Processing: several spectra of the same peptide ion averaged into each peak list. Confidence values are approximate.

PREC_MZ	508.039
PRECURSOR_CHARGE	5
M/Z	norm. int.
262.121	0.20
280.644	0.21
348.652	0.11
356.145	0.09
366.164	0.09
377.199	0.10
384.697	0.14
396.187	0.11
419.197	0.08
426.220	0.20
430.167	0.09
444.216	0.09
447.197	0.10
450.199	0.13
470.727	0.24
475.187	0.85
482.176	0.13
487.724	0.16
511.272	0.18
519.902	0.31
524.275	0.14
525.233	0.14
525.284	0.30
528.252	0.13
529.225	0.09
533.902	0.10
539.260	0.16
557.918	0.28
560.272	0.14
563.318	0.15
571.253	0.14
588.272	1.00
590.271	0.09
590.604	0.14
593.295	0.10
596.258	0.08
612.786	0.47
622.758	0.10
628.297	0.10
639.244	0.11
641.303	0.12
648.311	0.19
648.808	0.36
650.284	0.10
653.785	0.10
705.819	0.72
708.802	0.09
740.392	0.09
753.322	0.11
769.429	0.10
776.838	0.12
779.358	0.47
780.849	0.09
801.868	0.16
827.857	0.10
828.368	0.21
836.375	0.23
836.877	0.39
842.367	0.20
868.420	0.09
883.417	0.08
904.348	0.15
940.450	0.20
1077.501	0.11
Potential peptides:
1) M(ox)VNNIYLN(deam)FDAFHGDKDHGGVR - almost certain
PTMs: oxidation on M1 and deamidation on N8; Elemental formula: C111H162N32O35S; Calculated monoisotopic mass: 2535.1601 Da; Matched intensity: 54%; Cleavages seen: 12 of 21; Residues whose order the peaks leave open: M1-N4, Y6-L7, K16-D17, H18-R22
Peaks accounted for:
ion	m/z
y7++	384.697
a4+	447.197
y9++	470.727
b4+	475.187
y14+++	519.902
b5-CH4SO+	524.275
y5+	525.284
y10++	539.260
a5+	560.272
b5-NH3+	571.253
b5+	588.272
y11++	612.786
y12++	648.311
y17+++	650.284
y13++	705.819
y14++	779.358
y15-H2O++	827.857
y15-NH3++	828.368
y15++	836.877
y8+	883.417
y9+	940.450
y10+	1077.501

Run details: Sample origin: Zea mays. The method of fragmentation was CID.